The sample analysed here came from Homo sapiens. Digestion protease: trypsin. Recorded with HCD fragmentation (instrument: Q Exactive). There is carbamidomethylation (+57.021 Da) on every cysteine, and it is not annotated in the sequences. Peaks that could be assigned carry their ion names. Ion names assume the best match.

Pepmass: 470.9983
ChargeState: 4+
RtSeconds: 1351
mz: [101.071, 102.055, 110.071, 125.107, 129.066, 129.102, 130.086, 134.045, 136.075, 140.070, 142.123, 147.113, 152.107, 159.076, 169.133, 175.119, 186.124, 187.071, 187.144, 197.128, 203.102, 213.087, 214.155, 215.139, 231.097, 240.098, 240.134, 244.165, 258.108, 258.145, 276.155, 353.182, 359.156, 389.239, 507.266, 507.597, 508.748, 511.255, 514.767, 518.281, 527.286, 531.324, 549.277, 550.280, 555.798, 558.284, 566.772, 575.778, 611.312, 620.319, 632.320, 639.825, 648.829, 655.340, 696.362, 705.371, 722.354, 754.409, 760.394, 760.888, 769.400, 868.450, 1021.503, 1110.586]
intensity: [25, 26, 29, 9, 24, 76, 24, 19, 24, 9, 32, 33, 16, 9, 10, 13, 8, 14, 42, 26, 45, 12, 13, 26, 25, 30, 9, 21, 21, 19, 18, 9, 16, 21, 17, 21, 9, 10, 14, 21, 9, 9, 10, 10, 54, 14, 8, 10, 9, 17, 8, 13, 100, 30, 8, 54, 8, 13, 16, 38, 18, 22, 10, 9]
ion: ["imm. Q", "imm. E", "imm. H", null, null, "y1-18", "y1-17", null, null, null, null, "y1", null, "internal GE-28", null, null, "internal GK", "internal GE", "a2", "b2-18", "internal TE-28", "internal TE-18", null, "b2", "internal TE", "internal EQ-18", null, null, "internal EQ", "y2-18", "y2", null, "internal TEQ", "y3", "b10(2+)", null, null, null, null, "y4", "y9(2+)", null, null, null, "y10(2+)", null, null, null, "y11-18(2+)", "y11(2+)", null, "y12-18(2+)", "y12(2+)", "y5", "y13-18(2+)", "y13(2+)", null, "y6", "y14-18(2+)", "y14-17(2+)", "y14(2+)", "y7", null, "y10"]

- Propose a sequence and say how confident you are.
  LTEQLGEGGKNVHELEK, 99%

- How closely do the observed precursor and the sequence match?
  The mass error is +0.1 ppm, as the calculated m/z is 470.9983.

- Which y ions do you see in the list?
  y1, y2, y3, y4, y5, y6, y7, y9, y10, y11, y12, y13 and y14.